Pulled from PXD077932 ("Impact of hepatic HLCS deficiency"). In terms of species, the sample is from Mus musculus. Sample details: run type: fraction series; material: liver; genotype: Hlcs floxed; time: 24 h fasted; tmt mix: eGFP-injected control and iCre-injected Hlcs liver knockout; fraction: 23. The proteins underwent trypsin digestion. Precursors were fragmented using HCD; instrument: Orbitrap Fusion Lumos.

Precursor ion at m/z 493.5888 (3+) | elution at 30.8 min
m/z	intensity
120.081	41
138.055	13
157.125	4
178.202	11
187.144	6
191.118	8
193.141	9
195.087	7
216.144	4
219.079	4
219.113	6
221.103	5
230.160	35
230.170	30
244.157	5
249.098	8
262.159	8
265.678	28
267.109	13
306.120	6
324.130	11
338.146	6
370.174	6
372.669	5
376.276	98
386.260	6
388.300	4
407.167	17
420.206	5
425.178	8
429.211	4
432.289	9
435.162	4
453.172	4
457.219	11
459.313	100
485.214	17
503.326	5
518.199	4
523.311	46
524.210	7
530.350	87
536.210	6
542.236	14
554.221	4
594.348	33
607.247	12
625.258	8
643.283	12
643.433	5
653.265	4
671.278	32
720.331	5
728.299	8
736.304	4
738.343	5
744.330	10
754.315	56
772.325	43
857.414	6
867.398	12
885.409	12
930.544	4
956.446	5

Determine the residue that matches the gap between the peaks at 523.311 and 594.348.
Peak-to-peak difference 71.037; matches alanine (A), residue mass 71.037.

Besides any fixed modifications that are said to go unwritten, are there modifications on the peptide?
Yes, record oxidation on M10 and a TMT 6/10/11-plex tag on K11.

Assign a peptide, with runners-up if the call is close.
{"FAEHGETLAM[Oxidation]K[TMT6plex]": "high, 99%"}

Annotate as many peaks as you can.
459.313 is y2-CH4SO, 376.276 is y1, 530.350 is y3-CH4SO, 754.315 is b7-H2O, 523.311 is y2, 772.325 is b7, 120.081 is imm F, 230.160 is y2-CH4SO++, 594.348 is y3, 671.278 is b6, 230.170 is whole tag, 485.214 is b4, 542.236 is b5, 267.109 is internal EH, 885.409 is b8, 867.398 is b8-H2O, 643.283 is a6, 324.130 is internal EHG, 457.219 is a4, 744.330 is a7, 191.118 is a2, 249.098 is internal EH-H2O, 262.159 is y2++, 425.178 is internal HGET, 195.087 is internal HG, 857.414 is a8, 306.120 is internal EHG-H2O, 338.146 is internal AEH, 219.113 is b2, 643.433 is y4-CH4SO, 956.446 is b9, 653.265 is b6-H2O, 930.544 is y7-CH4SO, 219.079 is internal AM[Oxidation], 453.172 is internal EHGE

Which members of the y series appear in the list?
y1, y2 and y3.

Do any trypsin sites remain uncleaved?
None.